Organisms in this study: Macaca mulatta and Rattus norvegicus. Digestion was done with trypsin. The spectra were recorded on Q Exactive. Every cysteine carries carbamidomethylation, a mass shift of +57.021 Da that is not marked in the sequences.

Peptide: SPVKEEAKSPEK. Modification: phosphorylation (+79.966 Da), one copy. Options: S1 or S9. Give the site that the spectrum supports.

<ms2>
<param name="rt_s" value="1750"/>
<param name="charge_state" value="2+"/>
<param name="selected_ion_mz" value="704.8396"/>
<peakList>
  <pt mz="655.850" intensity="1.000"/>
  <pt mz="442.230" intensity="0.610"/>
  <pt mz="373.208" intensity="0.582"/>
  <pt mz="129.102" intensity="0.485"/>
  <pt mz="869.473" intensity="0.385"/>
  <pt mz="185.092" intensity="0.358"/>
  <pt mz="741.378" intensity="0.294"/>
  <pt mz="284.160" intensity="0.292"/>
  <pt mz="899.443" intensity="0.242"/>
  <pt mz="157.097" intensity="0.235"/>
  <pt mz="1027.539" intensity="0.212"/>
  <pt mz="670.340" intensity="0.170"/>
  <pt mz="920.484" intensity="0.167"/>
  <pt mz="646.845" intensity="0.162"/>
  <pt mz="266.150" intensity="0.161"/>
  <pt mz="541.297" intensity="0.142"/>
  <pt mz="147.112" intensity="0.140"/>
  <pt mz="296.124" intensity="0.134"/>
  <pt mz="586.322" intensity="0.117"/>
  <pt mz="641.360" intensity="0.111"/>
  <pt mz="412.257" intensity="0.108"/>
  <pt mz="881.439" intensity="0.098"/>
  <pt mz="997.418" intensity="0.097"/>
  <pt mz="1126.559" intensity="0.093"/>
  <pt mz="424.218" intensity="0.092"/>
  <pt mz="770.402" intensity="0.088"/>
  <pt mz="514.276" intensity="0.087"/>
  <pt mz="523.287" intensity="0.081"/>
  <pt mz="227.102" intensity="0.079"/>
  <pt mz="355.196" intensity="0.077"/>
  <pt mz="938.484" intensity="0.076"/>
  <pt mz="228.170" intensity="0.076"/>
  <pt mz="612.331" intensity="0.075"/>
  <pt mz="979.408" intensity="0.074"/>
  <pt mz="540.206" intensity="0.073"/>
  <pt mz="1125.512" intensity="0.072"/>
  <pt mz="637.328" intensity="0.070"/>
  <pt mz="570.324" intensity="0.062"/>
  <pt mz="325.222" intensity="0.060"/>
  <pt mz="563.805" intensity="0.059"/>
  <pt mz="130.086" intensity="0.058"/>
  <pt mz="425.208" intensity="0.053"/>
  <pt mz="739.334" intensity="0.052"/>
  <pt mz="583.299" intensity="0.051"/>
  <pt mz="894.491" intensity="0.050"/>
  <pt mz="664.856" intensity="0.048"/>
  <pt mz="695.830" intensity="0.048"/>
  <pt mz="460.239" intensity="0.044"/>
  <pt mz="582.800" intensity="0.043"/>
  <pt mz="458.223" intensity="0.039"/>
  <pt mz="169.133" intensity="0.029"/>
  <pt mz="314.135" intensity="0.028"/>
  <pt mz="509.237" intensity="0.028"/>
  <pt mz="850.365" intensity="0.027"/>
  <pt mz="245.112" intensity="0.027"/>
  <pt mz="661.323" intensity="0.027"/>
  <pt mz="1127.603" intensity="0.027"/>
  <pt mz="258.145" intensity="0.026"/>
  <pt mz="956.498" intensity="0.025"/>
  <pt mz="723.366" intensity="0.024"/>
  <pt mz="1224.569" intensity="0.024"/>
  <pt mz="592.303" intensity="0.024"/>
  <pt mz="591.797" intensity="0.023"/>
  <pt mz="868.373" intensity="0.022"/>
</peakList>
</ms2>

Checked against b2 at 185.092, b7 at 741.378 and b8 at 869.473: S9 fits, no fit for S1. The modification is placed on S9, which gives SPVKEEAKS[Phospho]PEK.

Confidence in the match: secure, 99%
Ions assigned: y1-H2O (129.102), y1-NH3 (130.086), y1 (147.112), a2 (157.097), b2 (185.092), int PE (227.102), int VK (228.170), y2-H2O (258.145), b3-H2O (266.150), b3 (284.160), int PVK (325.222), y3-H2O (355.196), y3 (373.208), b4 (412.257), y4-H3PO4 (442.230), int KEEA (458.223), y9-H3PO4++ (514.276), b5-H2O (523.287), y4 (540.206), b5 (541.297), y10-H3PO4++ (563.805), y5-H3PO4 (570.324), b11-H3PO4++ (582.800), b11-H3PO4++ M+1 (583.299), y11-H3PO4++ (612.331), y6-H3PO4 (641.360), prec-H3PO4++ (655.850), y11++ (661.323), b6 (670.340), prec-H2O++ (695.830), b7-H2O (723.366), y6 (739.334), b7 (741.378), y7-H3PO4 (770.402), y7-H2O (850.365), y7 (868.373), b8 (869.473), y8-H3PO4 (899.443), b9-H3PO4 (938.484), y8-H2O (979.408), y8 (997.418), y9-H3PO4 (1027.539), y9 (1125.512)